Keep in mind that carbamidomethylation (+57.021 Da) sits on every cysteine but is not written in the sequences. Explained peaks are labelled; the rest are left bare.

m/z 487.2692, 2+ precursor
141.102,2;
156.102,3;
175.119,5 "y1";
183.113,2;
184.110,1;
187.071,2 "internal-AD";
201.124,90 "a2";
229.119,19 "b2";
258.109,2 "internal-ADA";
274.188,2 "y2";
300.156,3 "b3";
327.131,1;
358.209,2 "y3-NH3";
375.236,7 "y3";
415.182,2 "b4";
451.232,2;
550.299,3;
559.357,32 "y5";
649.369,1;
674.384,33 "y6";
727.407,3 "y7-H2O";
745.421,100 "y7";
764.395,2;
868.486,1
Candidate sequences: {"DIADALTVR": "99%"}
PTMs: none; Formula: C41H72N12O15; Theoretical neutral mass: 972.5240 Da; Precursor mass error: -0.2 ppm; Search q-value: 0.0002

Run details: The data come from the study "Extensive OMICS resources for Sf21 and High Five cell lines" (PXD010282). Species in the dataset: Spodoptera frugiperda and Trichoplusia ni. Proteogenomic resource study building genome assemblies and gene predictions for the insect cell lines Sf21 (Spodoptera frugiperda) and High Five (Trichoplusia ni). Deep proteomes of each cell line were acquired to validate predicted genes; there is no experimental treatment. Conditions of this sample: strain: High Five; material: cells; extract: tryptic peptides, high pH reversed-phase prefractionated; method: MaxQuant Andromeda peak list, HCD FTMS. The proteins underwent trypsin digestion. Processing: isotope clusters collapsed and converted to charge 1; other peaks left as measured.